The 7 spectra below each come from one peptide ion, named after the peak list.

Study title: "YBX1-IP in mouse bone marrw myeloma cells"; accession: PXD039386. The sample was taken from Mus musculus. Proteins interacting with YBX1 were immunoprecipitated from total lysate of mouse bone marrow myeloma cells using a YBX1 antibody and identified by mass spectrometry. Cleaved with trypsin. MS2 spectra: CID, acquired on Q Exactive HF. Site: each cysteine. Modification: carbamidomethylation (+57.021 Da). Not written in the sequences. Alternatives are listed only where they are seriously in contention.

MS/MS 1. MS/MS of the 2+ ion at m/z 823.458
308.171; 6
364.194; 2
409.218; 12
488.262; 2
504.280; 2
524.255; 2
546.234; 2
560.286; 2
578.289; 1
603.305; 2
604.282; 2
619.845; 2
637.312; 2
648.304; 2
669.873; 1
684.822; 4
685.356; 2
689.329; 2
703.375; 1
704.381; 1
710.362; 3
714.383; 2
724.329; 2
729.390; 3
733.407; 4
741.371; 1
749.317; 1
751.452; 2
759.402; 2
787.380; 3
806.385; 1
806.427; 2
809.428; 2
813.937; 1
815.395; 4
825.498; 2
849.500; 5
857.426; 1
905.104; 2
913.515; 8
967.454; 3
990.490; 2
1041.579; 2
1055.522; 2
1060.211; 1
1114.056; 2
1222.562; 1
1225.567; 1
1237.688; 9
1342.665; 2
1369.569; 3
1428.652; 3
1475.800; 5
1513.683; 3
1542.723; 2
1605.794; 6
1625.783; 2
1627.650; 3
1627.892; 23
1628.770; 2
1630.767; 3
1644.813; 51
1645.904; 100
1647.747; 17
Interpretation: GLHTPVQPLSSSPGLR, 90%
Intensity explained: 45% | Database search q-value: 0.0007 | Protein match: Trinucleotide repeat-containing gene 6B protein (Tnrc6b, Q8BKI2)
Fragment ions:
308.171; 6 b3
364.194; 2 unassigned
409.218; 12 b4
488.262; 2 b5-H2O
504.280; 2 unassigned
524.255; 2 unassigned
546.234; 2 unassigned
560.286; 2 unassigned
578.289; 1 unassigned
603.305; 2 unassigned
604.282; 2 unassigned
619.845; 2 unassigned
637.312; 2 unassigned
648.304; 2 unassigned
669.873; 1 y13^2
684.822; 4 unassigned
685.356; 2 y7-H2O
689.329; 2 unassigned
703.375; 1 y7
704.381; 1 unassigned
710.362; 3 unassigned
714.383; 2 unassigned
724.329; 2 unassigned
729.390; 3 y14-H2O^2
733.407; 4 b7
741.371; 1 unassigned
749.317; 1 unassigned
751.452; 2 unassigned
759.402; 2 unassigned
787.380; 3 unassigned
806.385; 1 unassigned
806.427; 2 unassigned
809.428; 2 unassigned
813.937; 1 unassigned
815.395; 4 unassigned
825.498; 2 unassigned
849.500; 5 unassigned
857.426; 1 unassigned
905.104; 2 unassigned
913.515; 8 y9
967.454; 3 unassigned
990.490; 2 unassigned
1041.579; 2 y10
1055.522; 2 unassigned
1060.211; 1 unassigned
1114.056; 2 unassigned
1222.562; 1 unassigned
1225.567; 1 unassigned
1237.688; 9 y12
1342.665; 2 unassigned
1369.569; 3 unassigned
1428.652; 3 unassigned
1475.800; 5 y14
1513.683; 3 unassigned
1542.723; 2 unassigned
1605.794; 6 unassigned
1625.783; 2 unassigned
1627.650; 3 unassigned
1627.892; 23 unassigned
1628.770; 2 unassigned
1630.767; 3 unassigned
1644.813; 51 unassigned
1645.904; 100 parent
1647.747; 17 unassigned

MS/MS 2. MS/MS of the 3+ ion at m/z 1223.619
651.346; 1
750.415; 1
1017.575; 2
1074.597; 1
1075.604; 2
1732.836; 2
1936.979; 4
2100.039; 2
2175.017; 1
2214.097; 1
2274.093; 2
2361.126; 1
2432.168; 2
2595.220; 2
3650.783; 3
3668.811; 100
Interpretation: GSHIPESPLQFYVNYPNSGSVSAYGPGLVYGVANK, 90%
Intensity explained: 97% | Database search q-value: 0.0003 | Protein match: Filamin-B (Flnb, Q80X90)
Fragment ions:
651.346; 1 y6
750.415; 1 y7
1017.575; 2 y10
1074.597; 1 y11
1075.604; 2 y11 isotope
1732.836; 2 b15
1936.979; 4 y20
2100.039; 2 y21
2175.017; 1 b20
2214.097; 1 y22
2274.093; 2 b21
2361.126; 1 b22
2432.168; 2 b23
2595.220; 2 b24
3650.783; 3 unassigned
3668.811; 100 parent

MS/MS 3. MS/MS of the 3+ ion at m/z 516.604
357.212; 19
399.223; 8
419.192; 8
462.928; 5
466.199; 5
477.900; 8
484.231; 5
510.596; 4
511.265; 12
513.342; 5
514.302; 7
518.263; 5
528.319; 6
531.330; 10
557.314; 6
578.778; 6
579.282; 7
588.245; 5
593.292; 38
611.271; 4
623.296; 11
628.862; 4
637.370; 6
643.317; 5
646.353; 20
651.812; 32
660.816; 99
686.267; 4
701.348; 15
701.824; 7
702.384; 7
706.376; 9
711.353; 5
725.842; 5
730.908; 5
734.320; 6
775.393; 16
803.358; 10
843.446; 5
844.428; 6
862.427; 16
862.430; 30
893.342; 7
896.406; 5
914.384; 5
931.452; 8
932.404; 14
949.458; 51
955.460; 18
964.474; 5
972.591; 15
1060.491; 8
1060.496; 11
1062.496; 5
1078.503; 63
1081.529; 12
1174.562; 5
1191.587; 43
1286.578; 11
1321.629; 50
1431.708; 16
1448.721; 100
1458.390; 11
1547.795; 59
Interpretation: VKELESSEDRLDK, 99%
Intensity explained: 59% | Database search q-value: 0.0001 | Protein match: Leucine zipper protein 1 (Luzp1, Q8R4U7)
Fragment ions:
357.212; 19 b3
399.223; 8 unassigned
419.192; 8 unassigned
462.928; 5 unassigned
466.199; 5 unassigned
477.900; 8 unassigned
484.231; 5 unassigned
510.596; 4 parent-H2O^3
511.265; 12 unassigned
513.342; 5 unassigned
514.302; 7 y4-NH3
518.263; 5 unassigned
528.319; 6 unassigned
531.330; 10 y4
557.314; 6 unassigned
578.778; 6 b10-NH3^2
579.282; 7 b10-NH3^2 isotope
588.245; 5 unassigned
593.292; 38 unassigned
611.271; 4 unassigned
623.296; 11 unassigned
628.862; 4 unassigned
637.370; 6 unassigned
643.317; 5 unassigned
646.353; 20 y5
651.812; 32 y11-H2O^2
660.816; 99 y11^2
686.267; 4 unassigned
701.348; 15 b12^2
701.824; 7 unassigned
702.384; 7 unassigned
706.376; 9 unassigned
711.353; 5 unassigned
725.842; 5 unassigned
730.908; 5 unassigned
734.320; 6 unassigned
775.393; 16 y6
803.358; 10 unassigned
843.446; 5 unassigned
844.428; 6 unassigned
862.427; 16 y7
862.430; 30 unassigned
893.342; 7 unassigned
896.406; 5 unassigned
914.384; 5 unassigned
931.452; 8 y8-H2O
932.404; 14 unassigned
949.458; 51 y8
955.460; 18 unassigned
964.474; 5 unassigned
972.591; 15 unassigned
1060.491; 8 y9-H2O
1060.496; 11 unassigned
1062.496; 5 unassigned
1078.503; 63 y9
1081.529; 12 unassigned
1174.562; 5 y10-NH3
1191.587; 43 y10
1286.578; 11 unassigned
1321.629; 50 unassigned
1431.708; 16 y12-NH3
1448.721; 100 y12
1458.390; 11 unassigned
1547.795; 59 parent

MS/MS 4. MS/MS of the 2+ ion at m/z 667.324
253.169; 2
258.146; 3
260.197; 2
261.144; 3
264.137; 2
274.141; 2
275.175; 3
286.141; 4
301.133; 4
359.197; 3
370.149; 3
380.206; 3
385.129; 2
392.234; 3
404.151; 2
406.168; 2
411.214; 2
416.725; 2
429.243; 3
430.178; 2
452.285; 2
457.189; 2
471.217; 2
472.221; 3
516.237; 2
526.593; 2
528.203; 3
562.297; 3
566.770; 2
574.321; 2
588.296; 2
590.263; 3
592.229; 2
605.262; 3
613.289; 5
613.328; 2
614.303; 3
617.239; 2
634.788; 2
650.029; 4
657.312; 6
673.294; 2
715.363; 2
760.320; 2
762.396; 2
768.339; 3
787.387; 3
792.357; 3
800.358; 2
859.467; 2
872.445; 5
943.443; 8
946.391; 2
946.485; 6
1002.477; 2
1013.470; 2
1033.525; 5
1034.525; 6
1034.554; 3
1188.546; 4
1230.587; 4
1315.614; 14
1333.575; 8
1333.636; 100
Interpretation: HYSSPTSEGIQK, 90%
Intensity explained: 48% | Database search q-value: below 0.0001 | Protein match: TBC1 domain family member 2B (Tbc1d2b, Q3U0J8)
Fragment ions:
253.169; 2 unassigned
258.146; 3 y2-NH3
260.197; 2 unassigned
261.144; 3 unassigned
264.137; 2 unassigned
274.141; 2 unassigned
275.175; 3 y2
286.141; 4 unassigned
301.133; 4 b2
359.197; 3 unassigned
370.149; 3 b3-H2O
380.206; 3 unassigned
385.129; 2 unassigned
392.234; 3 unassigned
404.151; 2 unassigned
406.168; 2 unassigned
411.214; 2 unassigned
416.725; 2 unassigned
429.243; 3 unassigned
430.178; 2 unassigned
452.285; 2 unassigned
457.189; 2 b4-H2O
471.217; 2 unassigned
472.221; 3 unassigned
516.237; 2 unassigned
526.593; 2 unassigned
528.203; 3 unassigned
562.297; 3 unassigned
566.770; 2 unassigned
574.321; 2 y5
588.296; 2 unassigned
590.263; 3 unassigned
592.229; 2 unassigned
605.262; 3 unassigned
613.289; 5 unassigned
613.328; 2 unassigned
614.303; 3 unassigned
617.239; 2 unassigned
634.788; 2 unassigned
650.029; 4 unassigned
657.312; 6 unassigned
673.294; 2 b6
715.363; 2 unassigned
760.320; 2 b7
762.396; 2 y7
768.339; 3 unassigned
787.387; 3 unassigned
792.357; 3 unassigned
800.358; 2 unassigned
859.467; 2 y8
872.445; 5 unassigned
943.443; 8 unassigned
946.391; 2 b9
946.485; 6 y9
1002.477; 2 unassigned
1013.470; 2 unassigned
1033.525; 5 y10
1034.525; 6 y10 isotope
1034.554; 3 unassigned
1188.546; 4 unassigned
1230.587; 4 unassigned
1315.614; 14 unassigned
1333.575; 8 unassigned
1333.636; 100 parent

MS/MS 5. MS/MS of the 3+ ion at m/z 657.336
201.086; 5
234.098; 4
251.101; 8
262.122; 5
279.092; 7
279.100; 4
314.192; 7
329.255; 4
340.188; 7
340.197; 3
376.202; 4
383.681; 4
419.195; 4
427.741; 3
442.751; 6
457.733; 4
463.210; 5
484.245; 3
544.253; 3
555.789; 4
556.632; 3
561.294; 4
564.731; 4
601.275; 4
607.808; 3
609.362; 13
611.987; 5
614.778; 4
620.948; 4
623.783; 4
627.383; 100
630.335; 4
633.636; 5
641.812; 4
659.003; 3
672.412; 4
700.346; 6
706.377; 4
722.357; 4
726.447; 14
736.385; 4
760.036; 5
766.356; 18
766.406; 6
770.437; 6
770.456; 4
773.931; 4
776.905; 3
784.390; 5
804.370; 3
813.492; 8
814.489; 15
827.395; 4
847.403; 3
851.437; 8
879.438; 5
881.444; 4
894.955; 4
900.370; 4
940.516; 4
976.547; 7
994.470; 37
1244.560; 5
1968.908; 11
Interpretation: ERFEGFLDYSVPEILR, 90%
Intensity explained: 54% | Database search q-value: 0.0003 | Protein match: ATP-dependent RNA helicase DHX29 (Dhx29, Q6PGC1)
Fragment ions:
201.086; 5 unassigned
234.098; 4 unassigned
251.101; 8 int. YS
262.122; 5 unassigned
279.092; 7 unassigned
279.100; 4 int. DY
314.192; 7 y5^2
329.255; 4 unassigned
340.188; 7 int. PEI
340.197; 3 unassigned
376.202; 4 unassigned
383.681; 4 b6^2
419.195; 4 unassigned
427.741; 3 unassigned
442.751; 6 unassigned
457.733; 4 unassigned
463.210; 5 unassigned
484.245; 3 unassigned
544.253; 3 b4-H2O
555.789; 4 unassigned
556.632; 3 unassigned
561.294; 4 unassigned
564.731; 4 unassigned
601.275; 4 b5-H2O
607.808; 3 unassigned
609.362; 13 y5-H2O
611.987; 5 unassigned
614.778; 4 unassigned
620.948; 4 unassigned
623.783; 4 unassigned
627.383; 100 y5
630.335; 4 unassigned
633.636; 5 unassigned
641.812; 4 unassigned
659.003; 3 unassigned
672.412; 4 unassigned
700.346; 6 unassigned
706.377; 4 unassigned
722.357; 4 unassigned
726.447; 14 y6
736.385; 4 unassigned
760.036; 5 unassigned
766.356; 18 b6
766.406; 6 unassigned
770.437; 6 unassigned
770.456; 4 unassigned
773.931; 4 unassigned
776.905; 3 unassigned
784.390; 5 unassigned
804.370; 3 unassigned
813.492; 8 y7
814.489; 15 unassigned
827.395; 4 unassigned
847.403; 3 unassigned
851.437; 8 a7
879.438; 5 b7
881.444; 4 unassigned
894.955; 4 unassigned
900.370; 4 unassigned
940.516; 4 unassigned
976.547; 7 y8
994.470; 37 b8
1244.560; 5 b10
1968.908; 11 unassigned

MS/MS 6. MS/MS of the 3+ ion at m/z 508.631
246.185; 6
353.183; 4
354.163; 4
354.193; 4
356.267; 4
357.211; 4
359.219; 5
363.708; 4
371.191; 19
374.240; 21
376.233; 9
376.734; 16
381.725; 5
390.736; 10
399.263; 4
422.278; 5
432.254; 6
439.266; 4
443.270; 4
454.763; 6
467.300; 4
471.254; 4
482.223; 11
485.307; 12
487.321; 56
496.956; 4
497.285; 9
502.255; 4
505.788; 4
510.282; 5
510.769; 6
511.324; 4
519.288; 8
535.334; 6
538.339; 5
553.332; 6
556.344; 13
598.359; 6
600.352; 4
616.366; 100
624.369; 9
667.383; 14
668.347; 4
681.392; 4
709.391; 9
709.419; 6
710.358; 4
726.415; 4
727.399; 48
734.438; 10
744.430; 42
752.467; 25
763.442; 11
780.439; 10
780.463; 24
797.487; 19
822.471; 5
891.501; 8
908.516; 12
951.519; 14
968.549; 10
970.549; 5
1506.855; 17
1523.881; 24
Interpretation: ATQRLAGIPELLNK, 85%
Intensity explained: 34% | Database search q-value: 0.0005 | Protein match: Ankyrin repeat domain-containing protein 13D (Ankrd13d, Q6PD24)
Fragment ions:
246.185; 6 unassigned
353.183; 4 unassigned
354.163; 4 unassigned
354.193; 4 unassigned
356.267; 4 unassigned
357.211; 4 y6^2
359.219; 5 unassigned
363.708; 4 unassigned
371.191; 19 unassigned
374.240; 21 y3
376.233; 9 unassigned
376.734; 16 unassigned
381.725; 5 unassigned
390.736; 10 unassigned
399.263; 4 unassigned
422.278; 5 unassigned
432.254; 6 unassigned
439.266; 4 unassigned
443.270; 4 unassigned
454.763; 6 b9^2
467.300; 4 unassigned
471.254; 4 unassigned
482.223; 11 unassigned
485.307; 12 unassigned
487.321; 56 y4
496.956; 4 unassigned
497.285; 9 unassigned
502.255; 4 unassigned
505.788; 4 unassigned
510.282; 5 b10-H2O^2
510.769; 6 b10-NH3^2
511.324; 4 unassigned
519.288; 8 b10^2
535.334; 6 unassigned
538.339; 5 unassigned
553.332; 6 unassigned
556.344; 13 unassigned
598.359; 6 y5-H2O
600.352; 4 unassigned
616.366; 100 y5
624.369; 9 unassigned
667.383; 14 unassigned
668.347; 4 unassigned
681.392; 4 unassigned
709.391; 9 unassigned
709.419; 6 unassigned
710.358; 4 unassigned
726.415; 4 unassigned
727.399; 48 unassigned
734.438; 10 unassigned
744.430; 42 unassigned
752.467; 25 unassigned
763.442; 11 unassigned
780.439; 10 unassigned
780.463; 24 unassigned
797.487; 19 unassigned
822.471; 5 unassigned
891.501; 8 b9-NH3
908.516; 12 b9
951.519; 14 unassigned
968.549; 10 unassigned
970.549; 5 unassigned
1506.855; 17 unassigned
1523.881; 24 parent

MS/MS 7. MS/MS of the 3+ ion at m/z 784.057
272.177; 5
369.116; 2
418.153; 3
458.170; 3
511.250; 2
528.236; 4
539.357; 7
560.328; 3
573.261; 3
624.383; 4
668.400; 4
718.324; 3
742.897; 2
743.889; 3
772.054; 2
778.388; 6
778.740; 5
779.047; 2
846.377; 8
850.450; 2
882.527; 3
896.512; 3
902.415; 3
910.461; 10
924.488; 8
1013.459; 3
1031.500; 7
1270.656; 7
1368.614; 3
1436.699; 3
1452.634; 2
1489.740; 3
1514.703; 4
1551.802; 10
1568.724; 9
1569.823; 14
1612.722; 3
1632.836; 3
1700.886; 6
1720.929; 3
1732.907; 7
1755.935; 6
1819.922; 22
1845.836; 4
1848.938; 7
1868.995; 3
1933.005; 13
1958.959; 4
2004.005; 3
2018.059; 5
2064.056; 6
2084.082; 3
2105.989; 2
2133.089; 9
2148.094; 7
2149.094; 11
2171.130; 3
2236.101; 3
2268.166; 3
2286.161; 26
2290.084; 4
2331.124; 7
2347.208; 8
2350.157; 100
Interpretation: NSSELSVM[Oxidation]KDDVLEILDDRR, 90%
Intensity explained: 46% | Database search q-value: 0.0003 | Protein match: Epidermal growth factor receptor kinase substrate 8 (Eps8, Q08509)
Fragment ions:
272.177; 5 unassigned
369.116; 2 unassigned
418.153; 3 b4
458.170; 3 unassigned
511.250; 2 unassigned
528.236; 4 unassigned
539.357; 7 unassigned
560.328; 3 unassigned
573.261; 3 unassigned
624.383; 4 unassigned
668.400; 4 unassigned
718.324; 3 unassigned
742.897; 2 unassigned
743.889; 3 y12^2
772.054; 2 unassigned
778.388; 6 parent-NH3^3
778.740; 5 unassigned
779.047; 2 unassigned
846.377; 8 b8-H2O
850.450; 2 unassigned
882.527; 3 unassigned
896.512; 3 unassigned
902.415; 3 unassigned
910.461; 10 y15^2
924.488; 8 unassigned
1013.459; 3 unassigned
1031.500; 7 unassigned
1270.656; 7 unassigned
1368.614; 3 unassigned
1436.699; 3 unassigned
1452.634; 2 unassigned
1489.740; 3 unassigned
1514.703; 4 unassigned
1551.802; 10 unassigned
1568.724; 9 unassigned
1569.823; 14 y13-CH4SO
1612.722; 3 unassigned
1632.836; 3 unassigned
1700.886; 6 unassigned
1720.929; 3 unassigned
1732.907; 7 y14
1755.935; 6 unassigned
1819.922; 22 y15
1845.836; 4 unassigned
1848.938; 7 unassigned
1868.995; 3 y16-CH4SO
1933.005; 13 y16
1958.959; 4 unassigned
2004.005; 3 unassigned
2018.059; 5 unassigned
2064.056; 6 unassigned
2084.082; 3 unassigned
2105.989; 2 unassigned
2133.089; 9 unassigned
2148.094; 7 unassigned
2149.094; 11 y18
2171.130; 3 unassigned
2236.101; 3 y19
2268.166; 3 unassigned
2286.161; 26 unassigned
2290.084; 4 unassigned
2331.124; 7 unassigned
2347.208; 8 unassigned
2350.157; 100 parent